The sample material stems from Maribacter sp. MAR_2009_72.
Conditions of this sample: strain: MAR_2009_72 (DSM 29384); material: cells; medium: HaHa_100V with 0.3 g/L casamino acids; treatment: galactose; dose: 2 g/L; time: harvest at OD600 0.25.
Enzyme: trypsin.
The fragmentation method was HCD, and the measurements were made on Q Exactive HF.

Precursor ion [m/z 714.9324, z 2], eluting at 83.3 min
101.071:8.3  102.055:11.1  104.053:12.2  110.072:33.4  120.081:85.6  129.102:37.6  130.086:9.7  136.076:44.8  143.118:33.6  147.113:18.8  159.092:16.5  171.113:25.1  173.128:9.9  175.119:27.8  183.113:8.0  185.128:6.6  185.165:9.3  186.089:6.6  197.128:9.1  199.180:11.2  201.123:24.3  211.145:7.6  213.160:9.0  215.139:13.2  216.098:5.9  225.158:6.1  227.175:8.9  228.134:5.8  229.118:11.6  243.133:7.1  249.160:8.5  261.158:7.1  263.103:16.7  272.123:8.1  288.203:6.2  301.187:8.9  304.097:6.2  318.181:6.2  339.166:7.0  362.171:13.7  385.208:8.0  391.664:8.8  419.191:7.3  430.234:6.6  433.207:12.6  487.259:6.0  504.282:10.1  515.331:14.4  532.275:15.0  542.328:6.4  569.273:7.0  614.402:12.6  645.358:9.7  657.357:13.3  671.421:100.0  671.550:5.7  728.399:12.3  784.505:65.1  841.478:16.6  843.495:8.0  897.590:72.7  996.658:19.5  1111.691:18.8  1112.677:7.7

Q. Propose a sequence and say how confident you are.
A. GIFDVLIGVNLLR, 99%

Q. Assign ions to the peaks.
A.
* 120.081 = immonium F
* 143.118 = a2+
* 171.113 = b2+
* 175.119 = y1+
* 185.165 = internal VL-CO
* 199.180 = internal LI-CO
* 213.160 = internal VL
* 227.175 = internal LI
* 228.134 = internal NL
* 261.158 = internal IF
* 263.103 = internal FD
* 288.203 = y2+
* 318.181 = b3+
* 362.171 = internal FDV
* 433.207 = b4+
* 504.282 = a5+
* 515.331 = y4+
* 532.275 = b5+
* 614.402 = y5+
* 645.358 = b6+
* 671.421 = y6+
* 784.505 = y7+
* 897.590 = y8+
* 996.658 = y9+
* 1111.691 = y10+

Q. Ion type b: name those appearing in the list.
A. b2, b3, b4, b5 and b6.